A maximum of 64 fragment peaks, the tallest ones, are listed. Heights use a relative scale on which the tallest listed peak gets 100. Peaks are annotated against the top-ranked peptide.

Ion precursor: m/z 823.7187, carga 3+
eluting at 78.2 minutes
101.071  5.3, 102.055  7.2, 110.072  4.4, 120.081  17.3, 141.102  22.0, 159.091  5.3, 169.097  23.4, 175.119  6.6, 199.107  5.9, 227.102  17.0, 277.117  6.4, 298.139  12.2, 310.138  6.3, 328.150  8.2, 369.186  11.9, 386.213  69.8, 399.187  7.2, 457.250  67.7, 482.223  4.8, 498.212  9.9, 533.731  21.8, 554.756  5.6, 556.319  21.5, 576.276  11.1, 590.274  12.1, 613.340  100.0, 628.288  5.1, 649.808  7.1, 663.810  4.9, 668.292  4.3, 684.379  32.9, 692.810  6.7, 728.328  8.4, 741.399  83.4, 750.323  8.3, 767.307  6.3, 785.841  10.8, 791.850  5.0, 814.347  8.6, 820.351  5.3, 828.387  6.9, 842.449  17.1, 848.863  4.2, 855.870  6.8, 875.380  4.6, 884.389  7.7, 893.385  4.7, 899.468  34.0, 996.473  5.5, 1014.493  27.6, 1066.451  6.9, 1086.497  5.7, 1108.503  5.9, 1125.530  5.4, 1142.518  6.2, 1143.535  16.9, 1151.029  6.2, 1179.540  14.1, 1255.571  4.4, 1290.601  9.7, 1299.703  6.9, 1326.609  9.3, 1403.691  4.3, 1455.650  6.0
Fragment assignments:
y1	175.119
y4	386.213
y5	457.250
y6	556.319
y7	613.340
y8	684.379
y9	741.399
y10	842.449
y11	899.468
y12	1014.493
y13	1143.535
y14	1290.601
y15	1403.691
y17++	828.387
y21++	1086.497
y22++	1151.029
b2	169.097
b3	298.139
b4	399.187
b9	1066.451
b9++	533.731
b10	1179.540
b10++	590.274
b11	1326.609
b11++	663.810
b12	1455.650
b12++	728.328
b13++	785.841
b14++	814.347
b16++	893.385
y4-NH3	369.186
y12-H2O	996.473
y13-H2O	1125.530
y22-NH3++	1142.518
b5-H2O	482.223
b15-H2O++	855.870
b16-H2O++	884.389
a2	141.102
internal PE-CO	199.107
internal PE	227.102
internal FE	277.117
internal PET-H2O	310.138
internal PET	328.150
imm. Q	101.071
imm. E	102.055
imm. H	110.072
imm. F	120.081
imm. W	159.091
Best hit: APETTWQHDLFEDGTGAGVAPGGR (confidence 0.99)
Modified residues: none; Calculated mass: 2468.1357 Da; Error: -0.6 ppm; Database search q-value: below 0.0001; Source protein: Chromatin target of PRMT1 protein C-terminal domain-containing protein (AXG93_3384s1950, A0A176WET4); Location: 16-39; Species: Marchantia polymorpha; Precursor neutral mass: 2468.134 Da; Residues whose order the peaks leave open: A1-P2, T5-Q7, H8-D9, P21-G23

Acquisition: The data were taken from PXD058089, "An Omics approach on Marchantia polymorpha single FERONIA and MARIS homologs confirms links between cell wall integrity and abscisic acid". The biological material was derived from Marchantia polymorpha. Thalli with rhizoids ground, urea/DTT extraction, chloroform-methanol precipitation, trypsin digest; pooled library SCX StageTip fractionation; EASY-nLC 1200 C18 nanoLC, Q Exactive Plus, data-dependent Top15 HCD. Experimental condition: run type: fraction series; material: thallus with rhizoids; pooled conditions: Tak-1, Tak-2, Mpfer-1, Mpmri-1; extract: strong cation exchange fractionation; fraction: SCX fraction 8. Enzyme: trypsin. Peptides were fragmented with HCD and the spectra were recorded on Q Exactive Plus.